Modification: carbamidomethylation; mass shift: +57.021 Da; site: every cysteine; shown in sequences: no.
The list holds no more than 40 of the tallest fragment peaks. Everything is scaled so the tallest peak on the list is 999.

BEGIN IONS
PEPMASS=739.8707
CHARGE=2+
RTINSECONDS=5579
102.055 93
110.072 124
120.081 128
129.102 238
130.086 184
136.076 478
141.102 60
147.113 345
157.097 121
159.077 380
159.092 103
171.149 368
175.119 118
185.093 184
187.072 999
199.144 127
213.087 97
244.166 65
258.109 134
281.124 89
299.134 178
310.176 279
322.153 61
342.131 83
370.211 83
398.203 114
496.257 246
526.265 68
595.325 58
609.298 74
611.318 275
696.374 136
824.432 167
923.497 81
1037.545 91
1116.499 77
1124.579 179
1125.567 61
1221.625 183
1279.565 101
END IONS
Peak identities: [(147.113, "y1"), (310.176, "y2"), (496.257, "y3"), (595.325, "y4"), (696.374, "y5"), (824.432, "y6"), (923.497, "y7"), (1037.545, "y8"), (1124.579, "y9"), (1221.625, "y10"), (611.318, "y10^2"), (187.072, "b2"), (258.109, "b3"), (129.102, "y1-H2O"), (130.086, "y1-NH3"), (159.077, "a2"), (157.097, "int(PS-CO)"), (185.093, "int(PS)"), (281.124, "int(PSN-H2O)"), (299.134, "int(PSN)"), (398.203, "int(PSNV)"), (526.265, "int(PSNVQ)"), (136.076, "imm Y"), (159.092, "imm W")]
Suggested sequence: DAAPSNVQTVWYK (0.99)
Mods: none
Molecular formula: C67H99N17O21
Calculated mass: 1477.7201 Da
Share of listed intensity explained: 76%
Backbone bonds with an ion: 11 of 12
Source protein: Putative serine protease pcp-1 (pcp-1, P34610)
Position in protein: 35-47
Taxon: Caenorhabditis elegans
Observed mass: 1477.727 Da

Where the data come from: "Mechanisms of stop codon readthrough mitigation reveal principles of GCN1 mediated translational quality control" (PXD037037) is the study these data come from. The study's record names Caenorhabditis elegans and Homo sapiens. The sample was digested using trypsin. Setup: Q Exactive HF, HCD.